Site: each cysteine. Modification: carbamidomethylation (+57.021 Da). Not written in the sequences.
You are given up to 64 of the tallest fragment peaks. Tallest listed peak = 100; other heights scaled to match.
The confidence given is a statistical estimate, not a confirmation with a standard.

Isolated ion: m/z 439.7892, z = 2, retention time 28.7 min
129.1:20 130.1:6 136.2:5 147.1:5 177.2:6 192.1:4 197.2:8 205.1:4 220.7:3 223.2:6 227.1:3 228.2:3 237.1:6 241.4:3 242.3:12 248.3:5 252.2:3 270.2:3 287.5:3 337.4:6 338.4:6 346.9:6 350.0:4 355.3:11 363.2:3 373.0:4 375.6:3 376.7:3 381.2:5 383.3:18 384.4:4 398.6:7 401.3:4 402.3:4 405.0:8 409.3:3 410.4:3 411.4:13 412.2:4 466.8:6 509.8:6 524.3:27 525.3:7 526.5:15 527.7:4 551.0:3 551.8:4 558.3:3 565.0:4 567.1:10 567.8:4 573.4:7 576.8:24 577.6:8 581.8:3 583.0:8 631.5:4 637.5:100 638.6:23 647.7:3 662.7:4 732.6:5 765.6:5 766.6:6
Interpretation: LKILYTK [firm, 99%]
Elemental formula: C43H75N9O10
Matched intensity: 51%
Backbone bonds with an ion: 6 of 6
Observed mass: 877.564 Da
Matched peaks: 147.1 y1+ | 248.3 y2+ | 411.4 y3+ | 524.3 y4+ | 637.5 y5+ | 765.6 y6+ | 383.3 y6++ | 242.3 b2+ | 355.3 b3+ | 631.5 b5+ | 732.6 b6+ | 129.1 y1-H2O+ | 136.2 imm. Y | 412.2 y3+ isotope | 525.3 y4+ isotope | 638.6 y5+ isotope

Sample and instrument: The sample material stems from Sus scrofa domesticus. Cleaved with trypsin. Spectra were acquired by CID fragmentation; the instrument was LTQ Orbitrap Velos. Expect fragment mass errors of up to 0.5 m/z.